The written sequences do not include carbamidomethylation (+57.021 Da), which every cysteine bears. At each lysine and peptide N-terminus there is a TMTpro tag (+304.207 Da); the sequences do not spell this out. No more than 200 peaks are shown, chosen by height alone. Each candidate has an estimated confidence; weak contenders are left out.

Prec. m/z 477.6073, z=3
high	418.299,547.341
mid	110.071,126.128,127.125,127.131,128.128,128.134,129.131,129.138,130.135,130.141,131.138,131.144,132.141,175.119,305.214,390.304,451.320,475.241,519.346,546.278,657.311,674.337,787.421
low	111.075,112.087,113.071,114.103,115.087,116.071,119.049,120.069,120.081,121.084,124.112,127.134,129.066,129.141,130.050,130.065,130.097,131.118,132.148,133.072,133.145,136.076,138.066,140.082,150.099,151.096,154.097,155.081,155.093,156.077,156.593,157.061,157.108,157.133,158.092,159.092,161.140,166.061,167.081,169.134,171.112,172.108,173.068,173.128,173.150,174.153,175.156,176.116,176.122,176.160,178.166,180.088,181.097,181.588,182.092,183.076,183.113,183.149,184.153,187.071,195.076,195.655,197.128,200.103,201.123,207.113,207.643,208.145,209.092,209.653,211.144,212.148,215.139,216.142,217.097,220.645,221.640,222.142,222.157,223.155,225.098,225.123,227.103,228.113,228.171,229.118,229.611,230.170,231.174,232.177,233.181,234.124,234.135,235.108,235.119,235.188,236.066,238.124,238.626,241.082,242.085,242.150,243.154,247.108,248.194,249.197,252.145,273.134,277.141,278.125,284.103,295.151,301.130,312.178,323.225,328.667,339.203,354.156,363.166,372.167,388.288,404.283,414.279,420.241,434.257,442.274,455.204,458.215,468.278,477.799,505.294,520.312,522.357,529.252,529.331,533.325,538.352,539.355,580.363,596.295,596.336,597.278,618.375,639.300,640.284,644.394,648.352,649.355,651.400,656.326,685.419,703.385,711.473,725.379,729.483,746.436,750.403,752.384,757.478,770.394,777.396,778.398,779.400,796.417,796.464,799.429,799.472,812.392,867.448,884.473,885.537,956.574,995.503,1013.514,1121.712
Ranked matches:
1) LEPLQAYHR	99%
Modifications: only the fixed ones | Chemical formula: C59[13C]7H104N16[15N]2O17 | Calculated mass: 1429.8002 Da | Error: -0.1 ppm | Share of listed intensity explained: 75% | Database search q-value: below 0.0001 | From protein: GDP-fucose protein O-fucosyltransferase 1 (Pofut1, Q91ZW2) | Residues: 98-106 | Protein's organism: Mus musculus
Ion assignments:
| m/z | ion |
|---|---|
| 110.07 | imm(H) |
| 111.08 | imm(H) M+1 |
| 112.09 | imm(R-17) |
| 126.13 | reporter ion |
| 127.13 | reporter ion |
| 127.13 | reporter ion |
| 127.13 | reporter ion |
| 128.13 | reporter ion |
| 128.13 | reporter ion |
| 129.13 | reporter ion |
| 129.14 | reporter ion |
| 129.14 | reporter ion |
| 130.14 | reporter ion |
| 130.14 | reporter ion |
| 131.14 | reporter ion |
| 131.14 | reporter ion |
| 132.14 | reporter ion |
| 132.15 | reporter ion |
| 133.15 | reporter ion |
| 136.08 | imm(Y) |
| 156.59 | y2^2 |
| 157.11 | y1-18 |
| 158.09 | y1-17 |
| 172.11 | QA-28 internal |
| 175.12 | y1 |
| 176.12 | y1 M+1 |
| 183.15 | PL-28 internal |
| 184.15 | PL-28 internal M+1 |
| 200.10 | QA internal |
| 207.11 | AY-28 internal |
| 209.09 | EP-18 internal |
| 211.14 | PL internal |
| 212.15 | PL internal M+1 |
| 227.10 | EP internal |
| 229.61 | y3-17^2 |
| 235.11 | AY internal |
| 238.12 | y3^2 |
| 238.63 | y3^2 M+1 |
| 242.15 | LQ internal |
| 243.15 | LQ internal M+1 |
| 273.13 | YH-28 internal |
| 295.15 | y2-17 |
| 301.13 | YH internal |
| 305.21 | cleaved tag |
| 312.18 | y2 |
| 339.20 | PLQ internal |
| 363.17 | QAY internal |
| 372.17 | AYH internal |
| 390.30 | a1 |
| 418.30 | b1 |
| 458.22 | y3-17 |
| 475.24 | y3 |
| 519.35 | a2 |
| 529.25 | y4-17 |
| 529.33 | b2-18 |
| 546.28 | y4 |
| 547.34 | b2 |
| 644.39 | b3 |
| 657.31 | y5-17 |
| 674.34 | y5 |
| 729.48 | a4 |
| 757.48 | b4 |
| 770.39 | y6-17 |
| 787.42 | y6 |
| 867.45 | y7-17 |
| 884.47 | y7 |
| 885.54 | b5 |
| 956.57 | b6 |
| 995.50 | y8-18 |
| 1013.51 | y8 |

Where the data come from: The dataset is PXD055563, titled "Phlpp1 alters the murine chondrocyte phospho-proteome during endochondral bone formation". Sample species: Mus musculus. Recorded for this sample: material: chondrocytes; extract: total protein (unenriched); fraction: 06. Enzyme used for proteolysis: trypsin. Acquisition instrument: Orbitrap Fusion Lumos.